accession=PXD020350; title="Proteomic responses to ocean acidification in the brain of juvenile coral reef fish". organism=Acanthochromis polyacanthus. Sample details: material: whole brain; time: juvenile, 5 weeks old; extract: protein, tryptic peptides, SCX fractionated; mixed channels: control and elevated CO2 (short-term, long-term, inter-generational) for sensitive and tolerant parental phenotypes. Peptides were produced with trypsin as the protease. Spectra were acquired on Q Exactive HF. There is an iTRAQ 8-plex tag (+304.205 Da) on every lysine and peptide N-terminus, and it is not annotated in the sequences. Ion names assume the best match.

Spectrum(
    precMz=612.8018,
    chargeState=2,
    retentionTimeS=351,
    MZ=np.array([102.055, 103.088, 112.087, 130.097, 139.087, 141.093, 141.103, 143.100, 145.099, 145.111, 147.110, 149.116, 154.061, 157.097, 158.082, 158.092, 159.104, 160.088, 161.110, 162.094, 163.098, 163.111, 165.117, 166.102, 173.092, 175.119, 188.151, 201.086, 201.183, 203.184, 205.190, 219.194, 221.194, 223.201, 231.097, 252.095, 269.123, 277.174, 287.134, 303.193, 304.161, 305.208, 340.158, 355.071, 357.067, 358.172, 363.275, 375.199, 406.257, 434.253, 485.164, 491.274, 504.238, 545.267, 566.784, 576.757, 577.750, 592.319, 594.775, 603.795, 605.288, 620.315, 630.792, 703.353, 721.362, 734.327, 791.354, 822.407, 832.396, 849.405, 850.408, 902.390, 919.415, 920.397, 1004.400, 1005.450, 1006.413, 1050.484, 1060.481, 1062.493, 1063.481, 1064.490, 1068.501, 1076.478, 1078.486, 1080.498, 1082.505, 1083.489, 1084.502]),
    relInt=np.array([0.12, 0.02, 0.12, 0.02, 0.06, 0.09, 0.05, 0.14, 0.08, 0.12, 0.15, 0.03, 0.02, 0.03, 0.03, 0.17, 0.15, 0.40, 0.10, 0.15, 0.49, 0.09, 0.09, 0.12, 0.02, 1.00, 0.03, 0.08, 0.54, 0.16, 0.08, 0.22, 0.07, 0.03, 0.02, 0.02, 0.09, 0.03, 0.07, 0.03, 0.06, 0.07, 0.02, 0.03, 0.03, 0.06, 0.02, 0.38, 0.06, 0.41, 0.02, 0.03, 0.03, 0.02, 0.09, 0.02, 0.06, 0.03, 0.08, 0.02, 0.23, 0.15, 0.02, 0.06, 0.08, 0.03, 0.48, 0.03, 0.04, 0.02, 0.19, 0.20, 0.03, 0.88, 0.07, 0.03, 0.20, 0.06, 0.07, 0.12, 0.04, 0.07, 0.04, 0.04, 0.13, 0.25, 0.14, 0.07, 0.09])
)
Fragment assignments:
E immonium 102.055
R-NH3 immonium 112.087
y1-NH3 158.092
y1 175.119
y2-NH3 287.134
y2 304.161
intact tag 305.208
y3-NH3 358.172
y3 375.199
a1 406.257
b1 434.253
b2 491.274
y4 504.238
a3 592.319
precursor-H2O++ 603.795
y5 605.288
b3 620.315
b4-H2O 703.353
b4 721.362
y6 734.327
y7 791.354
a5 822.407
b5-H2O 832.396
b5 850.408
b7 1050.484
Interpretation: EGETEAER (firm)
Molecular formula: C42[13C]7H81N14[15N]O21; Precursor error: -3.8 ppm; Matched intensity: 37%; Cleavages seen: 7 of 7; Protein's organism: Acanthochromis polyacanthus; Order not shown by the fragments: none